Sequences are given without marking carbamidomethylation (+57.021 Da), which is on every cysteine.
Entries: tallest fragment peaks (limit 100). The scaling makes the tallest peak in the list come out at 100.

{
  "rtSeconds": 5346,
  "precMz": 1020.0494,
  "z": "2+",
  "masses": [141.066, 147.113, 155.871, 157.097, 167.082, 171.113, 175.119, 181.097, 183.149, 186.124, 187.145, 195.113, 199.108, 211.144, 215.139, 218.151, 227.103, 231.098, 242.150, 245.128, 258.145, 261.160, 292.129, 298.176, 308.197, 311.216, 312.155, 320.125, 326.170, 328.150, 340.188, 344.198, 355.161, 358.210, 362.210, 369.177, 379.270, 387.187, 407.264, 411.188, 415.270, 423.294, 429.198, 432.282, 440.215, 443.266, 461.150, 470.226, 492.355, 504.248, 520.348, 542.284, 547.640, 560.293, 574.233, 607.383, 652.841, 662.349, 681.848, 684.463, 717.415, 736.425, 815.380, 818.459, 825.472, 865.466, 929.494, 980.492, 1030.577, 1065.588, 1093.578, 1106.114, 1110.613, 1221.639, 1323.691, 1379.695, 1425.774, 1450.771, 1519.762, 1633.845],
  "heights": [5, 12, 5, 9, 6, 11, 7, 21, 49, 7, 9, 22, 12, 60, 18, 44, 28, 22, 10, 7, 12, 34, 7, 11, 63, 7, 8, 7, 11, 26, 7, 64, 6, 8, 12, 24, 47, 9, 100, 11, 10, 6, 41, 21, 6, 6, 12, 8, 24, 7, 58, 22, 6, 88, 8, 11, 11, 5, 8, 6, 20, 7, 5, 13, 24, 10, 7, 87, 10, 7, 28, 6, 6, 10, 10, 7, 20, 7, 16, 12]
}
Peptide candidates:
1. PPLVISEEDLQTGVETIAK	0.99
PTMs: none
Intensity explained: 43%
Protein match: Ornithine aminotransferase (CAR2, P07991)
Residues: 401-419
Taxon: Saccharomyces cerevisiae
Observed mass: 2038.084 Da
Order taken from the database: V14-E15, T16-I17
Fragment ions: y1 at 147.11, y2 at 218.15, y4 at 432.28, y7 at 717.42, y8 at 818.46, y14 at 1519.76, b2 at 195.11, b3 at 308.20, b4 at 407.26, b5 at 520.35, b6 at 607.38, b7 at 736.43, b8 at 865.47, b9 at 980.49, b10 at 1093.58, b11 at 1221.64, b13 at 1379.70, y9-17 at 929.49, a4 at 379.27, a5 at 492.36, a10 at 1065.59, internal TGV at 258.15, internal TGVE at 387.19, internal PLVI at 423.29, internal SEED at 461.15

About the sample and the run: Sampled organism(s): Saccharomyces cerevisiae. The sample: medium: YPD. The peptides come from proteins digested with trypsin. The spectra were recorded on Q Exactive HF.